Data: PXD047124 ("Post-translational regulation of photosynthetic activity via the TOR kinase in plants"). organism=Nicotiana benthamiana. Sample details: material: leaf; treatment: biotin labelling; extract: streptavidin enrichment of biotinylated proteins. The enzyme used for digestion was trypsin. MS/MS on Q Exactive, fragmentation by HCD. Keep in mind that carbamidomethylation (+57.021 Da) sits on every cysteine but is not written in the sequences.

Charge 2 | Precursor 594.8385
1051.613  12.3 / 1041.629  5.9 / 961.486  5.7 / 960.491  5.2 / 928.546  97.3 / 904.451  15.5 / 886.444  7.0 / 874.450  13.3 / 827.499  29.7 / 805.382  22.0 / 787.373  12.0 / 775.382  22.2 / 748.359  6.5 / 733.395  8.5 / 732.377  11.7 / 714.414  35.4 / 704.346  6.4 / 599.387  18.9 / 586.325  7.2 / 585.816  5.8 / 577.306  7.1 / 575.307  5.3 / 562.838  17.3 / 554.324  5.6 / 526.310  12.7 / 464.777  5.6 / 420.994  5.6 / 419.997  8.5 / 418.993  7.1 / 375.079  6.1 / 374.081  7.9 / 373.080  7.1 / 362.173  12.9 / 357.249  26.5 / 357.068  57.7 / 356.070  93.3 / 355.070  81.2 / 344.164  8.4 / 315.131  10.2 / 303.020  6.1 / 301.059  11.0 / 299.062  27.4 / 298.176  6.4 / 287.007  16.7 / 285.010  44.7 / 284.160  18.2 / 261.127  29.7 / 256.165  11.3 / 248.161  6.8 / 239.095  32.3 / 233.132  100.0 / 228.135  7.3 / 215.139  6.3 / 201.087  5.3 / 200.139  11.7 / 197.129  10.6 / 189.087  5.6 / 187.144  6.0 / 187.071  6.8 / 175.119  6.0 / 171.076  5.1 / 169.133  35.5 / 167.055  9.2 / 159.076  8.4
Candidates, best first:
1. M(ox)ITIDNKPIK - 99%
Modifications: oxidation on M1; Error: +3.4 ppm; Intensity explained: 35%; Measured neutral mass: 1187.662 Da; Order taken from the database: N6-K7, P8-K10
Assigned peaks:
1051.613  12.3 "none" / 1041.629  5.9 "y9" / 961.486  5.7 "none" / 960.491  5.2 "none" / 928.546  97.3 "y8" / 904.451  15.5 "none" / 886.444  7.0 "none" / 874.450  13.3 "none" / 827.499  29.7 "y7" / 805.382  22.0 "none" / 787.373  12.0 "none" / 775.382  22.2 "none" / 748.359  6.5 "none" / 733.395  8.5 "none" / 732.377  11.7 "none" / 714.414  35.4 "y6" / 704.346  6.4 "none" / 599.387  18.9 "y5" / 586.325  7.2 "parent-NH3++" / 585.816  5.8 "none" / 577.306  7.1 "none" / 575.307  5.3 "none" / 562.838  17.3 "parent-CH4SO++" / 554.324  5.6 "none" / 526.310  12.7 "none" / 464.777  5.6 "y8++" / 420.994  5.6 "none" / 419.997  8.5 "none" / 418.993  7.1 "none" / 375.079  6.1 "none" / 374.081  7.9 "none" / 373.080  7.1 "none" / 362.173  12.9 "b3" / 357.249  26.5 "y3" / 357.068  57.7 "none" / 356.070  93.3 "none" / 355.070  81.2 "none" / 344.164  8.4 "b3-H2O" / 315.131  10.2 "none" / 303.020  6.1 "none" / 301.059  11.0 "none" / 299.062  27.4 "none" / 298.176  6.4 "b3-CH4SO" / 287.007  16.7 "none" / 285.010  44.7 "none" / 284.160  18.2 "none" / 261.127  29.7 "b2" / 256.165  11.3 "none" / 248.161  6.8 "none" / 239.095  32.3 "none" / 233.132  100.0 "a2" / 228.135  7.3 "none" / 215.139  6.3 "none" / 201.087  5.3 "none" / 200.139  11.7 "none" / 197.129  10.6 "b2-CH4SO" / 189.087  5.6 "none" / 187.144  6.0 "none" / 187.071  6.8 "none" / 175.119  6.0 "none" / 171.076  5.1 "none" / 169.133  35.5 "none" / 167.055  9.2 "none" / 159.076  8.4 "none"